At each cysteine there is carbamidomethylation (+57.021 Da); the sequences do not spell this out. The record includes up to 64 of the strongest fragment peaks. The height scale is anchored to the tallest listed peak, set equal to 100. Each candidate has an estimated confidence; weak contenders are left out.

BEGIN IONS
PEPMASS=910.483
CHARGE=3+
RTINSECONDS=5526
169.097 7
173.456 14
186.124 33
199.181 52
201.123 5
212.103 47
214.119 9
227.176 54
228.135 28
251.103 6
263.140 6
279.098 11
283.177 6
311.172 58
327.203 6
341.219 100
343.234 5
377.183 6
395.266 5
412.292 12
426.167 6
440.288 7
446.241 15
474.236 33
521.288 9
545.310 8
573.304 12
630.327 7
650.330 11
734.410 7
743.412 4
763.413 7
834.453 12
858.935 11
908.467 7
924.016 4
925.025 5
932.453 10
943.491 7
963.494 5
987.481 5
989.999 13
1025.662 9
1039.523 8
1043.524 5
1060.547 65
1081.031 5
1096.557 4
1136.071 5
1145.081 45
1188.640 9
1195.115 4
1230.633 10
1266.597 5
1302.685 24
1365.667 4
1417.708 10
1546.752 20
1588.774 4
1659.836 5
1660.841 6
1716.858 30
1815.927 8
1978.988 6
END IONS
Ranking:
1) ILNVPNVYVGIEDNKPEAIESMRK with an M+1 precursor (confidence 80%)
2) ILNVPDVYVGIEDNKPEAIESMRK (confidence 10%)
Another sequence also explains some of the peaks.
Ion assignments for the leading candidate: y_4 521.288 | y_5 650.330 | y_6 763.413 | y_7 834.453 | y_8 963.494 | y_9 1060.547 | y_10 1188.640 | y_11 1302.685 | y_12 1417.708 | y_13 1546.752 | y_14 1659.836 | y_15 1716.858 | y_15^2 858.935 | y_16 1815.927 | y_16^2 908.467 | y_17 1978.988 | y_17^2 989.999 | y_19^2 1096.557 | y_20^2 1145.081 | b_2 227.176 | b_3 341.219 | b_4 440.288 | y_9-17 1043.524 | y_20-18^2 1136.071 | a_2 199.181 | a_4 412.292 | NV-28 internal 186.124 | PN internal 212.103 | NV internal 214.119 | LN internal 228.135 | VY internal 263.140 | NVP internal 311.172 | LNV internal 327.203 | NVY internal 377.183 | PNVY internal 474.236 | PNVYV internal 573.304 | PNVYVG internal 630.327 | y_14 iso1 1660.841

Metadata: Organism: Fusobacterium nucleatum subsp. nucleatum ATCC 23726. Recorded for this sample: strain: ATCC 23726; material: cells; genome: NZ_CP028109.1. The digesting enzyme was trypsin. Acquired on Orbitrap Fusion with HCD.